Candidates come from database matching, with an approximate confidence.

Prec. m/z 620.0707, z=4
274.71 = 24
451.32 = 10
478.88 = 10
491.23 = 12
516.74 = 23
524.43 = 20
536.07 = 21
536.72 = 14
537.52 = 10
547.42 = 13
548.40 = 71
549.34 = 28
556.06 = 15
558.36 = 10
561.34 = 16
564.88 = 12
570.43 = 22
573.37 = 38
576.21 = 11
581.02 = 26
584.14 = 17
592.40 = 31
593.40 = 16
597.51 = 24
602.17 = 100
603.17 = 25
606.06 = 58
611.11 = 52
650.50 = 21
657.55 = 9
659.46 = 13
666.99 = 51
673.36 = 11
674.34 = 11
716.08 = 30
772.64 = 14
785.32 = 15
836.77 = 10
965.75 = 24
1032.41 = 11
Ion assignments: 451.32 is y1, 548.40 is y2, 274.71 is y2++, 524.43 is y6++, 581.02 is y7++, 666.99 is y9++, 1032.41 is b8, 516.74 is b8++, 573.37 is b9++, 716.08 is b12++, 772.64 is b13++, 836.77 is b14++, 965.75 is b16++, 650.50 is b11-H2O++, 659.46 is b11++ or y3-NH3, 549.34 is y2 isotope
First choice: DLHEEMNYITAIIEEQPK(tmtpro)
Probability correct: 0.90
Also possible: none
Modified residues: a TMTpro tag on K18 | Calculated mass: 2476.2480 Da | Precursor error: +2.3 ppm | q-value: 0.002 | Protein match: Protein farnesyltransferase/geranylgeranyltransferase type-1 subunit alpha (FNTA, P49354) | Organism: Homo sapiens

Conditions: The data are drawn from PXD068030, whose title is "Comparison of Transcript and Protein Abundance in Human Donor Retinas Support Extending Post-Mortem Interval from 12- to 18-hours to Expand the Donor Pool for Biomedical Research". Species of origin: Homo sapiens. Conditions of this sample: material: retina (macular punch inferior to fovea); mixed in multiplex: post-mortem interval 12 h and 18 h, 7 donors; fraction: high pH fraction 20% acetonitrile. The sample was digested using trypsin. Instrument = Orbitrap Eclipse; fragmentation = CID. Fragment tolerance: 0.5 m/z.